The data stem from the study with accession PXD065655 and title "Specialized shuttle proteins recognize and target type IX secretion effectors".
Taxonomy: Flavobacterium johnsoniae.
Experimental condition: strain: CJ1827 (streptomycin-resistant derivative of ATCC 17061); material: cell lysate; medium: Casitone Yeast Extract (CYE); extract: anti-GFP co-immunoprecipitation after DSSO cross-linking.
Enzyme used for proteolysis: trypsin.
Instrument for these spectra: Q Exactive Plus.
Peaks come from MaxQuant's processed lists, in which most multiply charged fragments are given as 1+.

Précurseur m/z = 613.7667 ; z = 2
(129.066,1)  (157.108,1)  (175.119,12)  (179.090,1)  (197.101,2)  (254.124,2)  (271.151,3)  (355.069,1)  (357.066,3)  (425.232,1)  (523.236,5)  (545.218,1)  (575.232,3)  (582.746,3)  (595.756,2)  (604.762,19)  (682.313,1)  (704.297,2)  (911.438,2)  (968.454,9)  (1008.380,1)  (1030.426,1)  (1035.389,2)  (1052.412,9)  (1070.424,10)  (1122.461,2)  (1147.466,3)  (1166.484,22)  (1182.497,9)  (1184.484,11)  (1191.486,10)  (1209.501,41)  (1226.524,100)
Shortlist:
1. NRHDYNTER with a sodium ion in place of a proton (+21.982 Da) (unlocalised), probability 40%
Measured neutral mass: 1225.519 Da
Matched peaks: y1 = 175.119; y5 = 704.297; b2 = 271.151; b4 = 523.236; b8 = 1052.412; y1-H2O = 157.108; b2-NH3 = 254.124; b8-NH3 = 1035.389; p-H2O++ = 604.762; p = 1226.524